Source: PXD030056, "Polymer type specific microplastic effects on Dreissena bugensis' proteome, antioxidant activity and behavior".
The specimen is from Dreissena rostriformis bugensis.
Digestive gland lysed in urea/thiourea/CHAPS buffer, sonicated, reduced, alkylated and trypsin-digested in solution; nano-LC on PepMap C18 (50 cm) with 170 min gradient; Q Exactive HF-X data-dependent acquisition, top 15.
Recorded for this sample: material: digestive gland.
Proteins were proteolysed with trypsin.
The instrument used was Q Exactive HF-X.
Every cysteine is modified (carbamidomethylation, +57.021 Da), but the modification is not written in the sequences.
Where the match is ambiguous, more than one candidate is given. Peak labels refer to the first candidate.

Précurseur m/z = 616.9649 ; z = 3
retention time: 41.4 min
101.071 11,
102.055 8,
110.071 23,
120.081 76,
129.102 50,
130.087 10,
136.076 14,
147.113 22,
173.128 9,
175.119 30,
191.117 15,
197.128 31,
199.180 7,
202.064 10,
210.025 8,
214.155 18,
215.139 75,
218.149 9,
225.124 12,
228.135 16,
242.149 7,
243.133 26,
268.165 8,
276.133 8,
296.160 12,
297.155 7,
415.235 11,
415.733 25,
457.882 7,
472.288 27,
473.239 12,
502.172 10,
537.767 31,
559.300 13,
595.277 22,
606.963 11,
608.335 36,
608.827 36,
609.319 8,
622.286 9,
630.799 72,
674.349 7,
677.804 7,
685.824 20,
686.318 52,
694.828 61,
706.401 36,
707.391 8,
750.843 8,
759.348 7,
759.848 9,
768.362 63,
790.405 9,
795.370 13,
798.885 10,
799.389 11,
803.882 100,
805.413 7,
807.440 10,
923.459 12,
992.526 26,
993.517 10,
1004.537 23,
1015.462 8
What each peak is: 175.119: y1 +R; 674.349: y5; 415.733: y6²⁺ +K[Formyl]; 473.239: y7²⁺ +D; 537.767: y8²⁺ +E; 595.277: y9²⁺ +D; 630.799: y10²⁺ +A; 694.828: y11²⁺ +Q; 768.362: y12²⁺ +F; 803.882: y13²⁺ +A; 243.133: b2 +EL; 622.286: y10-NH3²⁺; 685.824: y11-H2O²⁺; 686.318: y11-NH3²⁺; 759.348: y12-H2O²⁺; 759.848: y12-NH3²⁺; 795.370: y13-NH3²⁺; 225.124: b2-H2O; 296.160: b3-H2O; 102.055: a1; 215.139: a2; 276.133: FQ internal; 101.071: Q immonium; 120.081: F immonium
Suggested sequence: ELAFQADEDK[Formyl]KNQER [moderate, 75%]; else ELAFQADEDKK[Formyl]NQER [very low, 15%]
Precursor neutral mass: 1847.873 Da